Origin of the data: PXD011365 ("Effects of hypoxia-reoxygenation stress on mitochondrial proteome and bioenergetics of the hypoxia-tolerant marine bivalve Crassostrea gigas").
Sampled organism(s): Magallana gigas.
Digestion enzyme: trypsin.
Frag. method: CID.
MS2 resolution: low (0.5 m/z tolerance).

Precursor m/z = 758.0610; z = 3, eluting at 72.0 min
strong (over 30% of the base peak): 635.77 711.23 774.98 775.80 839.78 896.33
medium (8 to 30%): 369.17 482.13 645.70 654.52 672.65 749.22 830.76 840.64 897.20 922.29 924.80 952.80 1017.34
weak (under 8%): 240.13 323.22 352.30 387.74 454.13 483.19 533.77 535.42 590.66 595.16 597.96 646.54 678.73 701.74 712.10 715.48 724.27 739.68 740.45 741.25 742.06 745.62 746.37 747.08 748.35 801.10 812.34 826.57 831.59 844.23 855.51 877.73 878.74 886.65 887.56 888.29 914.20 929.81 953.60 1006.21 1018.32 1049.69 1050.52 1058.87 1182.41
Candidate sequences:
1) (-17.03)-QQELLEKLQLYEEENARR (prob. 0.99)
Modified residues: cyclisation to pyroglutamate on the N-terminus
Elemental formula: C98H158N28O34
Calculated monoisotopic mass: 2271.1495 Da
Precursor mass error: +5.1 ppm
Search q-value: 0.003
Order taken from the database: Q1-Q2, Q9-R18
Labelled peaks:
m/z 896.33: y14^2
m/z 839.78: y13^2
m/z 711.23: y11^2
m/z 635.77: y15^3
m/z 774.98: y12^2
m/z 369.17: b3
m/z 952.80: y15^2
m/z 830.76: y13-H2O^2 or y13-NH3^2
m/z 482.13: b4
m/z 1017.34: y16^2
m/z 672.65: y16-H2O^3
m/z 654.52: y10^2
m/z 240.13: b2
m/z 483.19: b4 13C
m/z 724.27: b6